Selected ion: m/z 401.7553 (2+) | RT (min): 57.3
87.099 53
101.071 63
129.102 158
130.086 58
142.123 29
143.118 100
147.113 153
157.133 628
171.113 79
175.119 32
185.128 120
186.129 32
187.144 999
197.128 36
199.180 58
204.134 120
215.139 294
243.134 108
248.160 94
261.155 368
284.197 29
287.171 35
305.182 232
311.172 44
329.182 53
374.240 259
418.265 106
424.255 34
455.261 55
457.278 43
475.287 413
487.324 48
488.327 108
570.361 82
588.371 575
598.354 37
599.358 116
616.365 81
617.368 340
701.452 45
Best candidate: TLIGLGTK - 0.99
Modifications: none
Elemental formula: C36H67N9O11
Monoisotopic mass: 801.4960 Da
Explained intensity: 57%
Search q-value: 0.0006
Protein: Uncharacterized protein (g.23426, A0A1B6EKV8)
Protein positions: 38-45
Order not shown by the fragments: none
Assigned peaks: y1 (147.113) | y2 (248.160) | y3 (305.182) | y4 (418.265) | y5 (475.287) | y6 (588.371) | y7 (701.452) | b2 (215.139) | y1-H2O (129.102) | y1-NH3 (130.086) | y3-H2O (287.171) | y5-H2O (457.278) | y6-H2O (570.361) | b2-H2O (197.128) | a2 (187.144) | int(IG-CO) (143.118) | int(IG) (171.113) | int(LIG) (284.197) | int(GLGT) (329.182)

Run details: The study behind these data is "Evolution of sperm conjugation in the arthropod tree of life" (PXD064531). Experimental condition: organism: Cuerna striata; material: spermatostyles (pooled from several males); extract: SDS-PAGE gel slice, in-gel tryptic digest; fraction: gel slice 2. The digesting enzyme was trypsin. Instrument of acquisition: Orbitrap Fusion Lumos.